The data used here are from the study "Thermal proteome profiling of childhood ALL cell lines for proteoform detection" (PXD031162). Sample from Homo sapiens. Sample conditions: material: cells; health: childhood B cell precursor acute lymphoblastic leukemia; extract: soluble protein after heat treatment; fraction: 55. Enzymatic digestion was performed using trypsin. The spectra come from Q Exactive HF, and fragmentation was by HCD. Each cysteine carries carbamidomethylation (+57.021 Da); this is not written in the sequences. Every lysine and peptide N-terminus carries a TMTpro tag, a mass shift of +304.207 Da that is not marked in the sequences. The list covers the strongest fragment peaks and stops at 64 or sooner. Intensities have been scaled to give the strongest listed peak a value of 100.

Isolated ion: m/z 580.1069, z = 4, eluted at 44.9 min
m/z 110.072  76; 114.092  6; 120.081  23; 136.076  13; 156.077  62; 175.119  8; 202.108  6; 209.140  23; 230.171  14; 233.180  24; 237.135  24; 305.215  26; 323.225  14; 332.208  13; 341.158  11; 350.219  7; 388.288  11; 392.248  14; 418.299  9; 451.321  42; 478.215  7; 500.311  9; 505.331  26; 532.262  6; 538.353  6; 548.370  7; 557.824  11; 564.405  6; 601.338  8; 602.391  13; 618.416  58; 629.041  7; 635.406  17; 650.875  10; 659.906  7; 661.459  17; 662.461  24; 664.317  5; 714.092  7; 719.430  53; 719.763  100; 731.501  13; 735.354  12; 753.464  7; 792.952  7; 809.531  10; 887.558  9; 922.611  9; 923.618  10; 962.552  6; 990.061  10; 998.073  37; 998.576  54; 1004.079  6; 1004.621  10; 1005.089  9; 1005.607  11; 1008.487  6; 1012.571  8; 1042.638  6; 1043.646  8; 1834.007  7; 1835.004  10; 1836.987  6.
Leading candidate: KFDDSVILRPSK, 90%
Molecular formula: C87[13C]21H180N20[15N]6O28 | Monoisotopic mass: 2316.3987 Da | Mass error: -0.1 ppm | Explained intensity: 16% | Bonds covered: 7 of 11 | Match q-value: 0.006 | Stretches of unproven order: K1-D3, I7-R9
Annotated peaks:
120.081	imm(F)
305.215	tag ion
451.321	y1
500.311	b3++
538.353	y2
557.824	b4++
601.338	b5++
602.391	y8++
635.406	y3
650.875	b6++
659.906	y9++
887.558	y5-NH3